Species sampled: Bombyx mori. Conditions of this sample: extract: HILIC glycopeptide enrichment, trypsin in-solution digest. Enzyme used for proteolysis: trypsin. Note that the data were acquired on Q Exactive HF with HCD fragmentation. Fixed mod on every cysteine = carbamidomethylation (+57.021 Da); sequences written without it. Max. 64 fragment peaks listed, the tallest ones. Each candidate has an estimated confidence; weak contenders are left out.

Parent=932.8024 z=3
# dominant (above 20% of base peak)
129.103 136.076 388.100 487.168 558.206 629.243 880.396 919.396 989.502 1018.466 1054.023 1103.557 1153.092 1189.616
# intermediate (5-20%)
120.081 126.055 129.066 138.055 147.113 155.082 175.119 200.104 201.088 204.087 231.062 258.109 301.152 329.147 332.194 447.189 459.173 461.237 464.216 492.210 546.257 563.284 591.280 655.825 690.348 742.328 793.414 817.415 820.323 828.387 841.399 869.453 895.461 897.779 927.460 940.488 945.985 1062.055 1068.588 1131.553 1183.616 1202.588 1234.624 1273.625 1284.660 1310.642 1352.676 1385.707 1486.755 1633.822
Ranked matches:
* AGAEYVVESTGVFTTTDKASAHLEGGAK (confidence 99%)
Modifications: none; Elemental formula: C121H190N32O44; Calculated mass: 2795.3614 Da; Bonds covered: 20 of 27; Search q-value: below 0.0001; Stretches of unproven order: A1-G2, G11-V12, S20-L23, G25-A27
Annotation:
- 120.081: Imm-F
- 129.066: b2
- 129.103: y1-H2O
- 136.076: Imm-Y
- 147.113: y1
- 200.104: b3
- 201.088: int AE
- 258.109: int GAE
- 301.152: a4
- 329.147: b4
- 332.194: y4
- 461.237: y5
- 464.216: a5
- 492.210: b5
- 563.284: a6
- 591.280: b6
- 690.348: b7
- 817.415: y16++
- 869.453: y9
- 895.461: y18++
- 940.488: y10
- 945.985: y19++
- 989.502: y20++
- 1054.023: y21++
- 1068.588: y11
- 1103.557: y22++
- 1153.092: y23++
- 1183.616: y12
- 1234.624: y24++
- 1284.660: y13
- 1310.642: b13
- 1385.707: y14
- 1486.755: y15
- 1633.822: y16